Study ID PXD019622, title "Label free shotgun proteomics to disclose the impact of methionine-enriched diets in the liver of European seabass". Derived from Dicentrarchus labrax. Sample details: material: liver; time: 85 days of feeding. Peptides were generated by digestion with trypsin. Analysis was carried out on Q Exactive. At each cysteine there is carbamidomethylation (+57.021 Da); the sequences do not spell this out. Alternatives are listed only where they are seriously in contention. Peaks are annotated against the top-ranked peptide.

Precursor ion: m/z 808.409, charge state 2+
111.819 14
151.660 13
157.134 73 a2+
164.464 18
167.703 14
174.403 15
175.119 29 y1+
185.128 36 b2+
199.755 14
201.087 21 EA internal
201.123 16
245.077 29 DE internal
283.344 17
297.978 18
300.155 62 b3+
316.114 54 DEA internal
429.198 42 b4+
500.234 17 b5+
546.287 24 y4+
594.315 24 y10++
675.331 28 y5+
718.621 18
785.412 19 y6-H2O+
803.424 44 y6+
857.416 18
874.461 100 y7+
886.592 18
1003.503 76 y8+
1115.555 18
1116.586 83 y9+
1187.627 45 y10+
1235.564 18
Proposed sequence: ALDEALEAKEELER
Certainty: 0.99
Mods: none | Elemental formula: C68H114N18O27 | Intensity explained: 78% | Bond coverage: 10 of 13 | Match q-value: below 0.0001 | Source protein: Myosin-10 (LOC127356306, A0A8C4I0B1) | Location: 1522-1535 | Protein's organism: Dicentrarchus labrax | Neutral mass: 1614.803 Da | Order taken from the database: A1-L2, E11-E13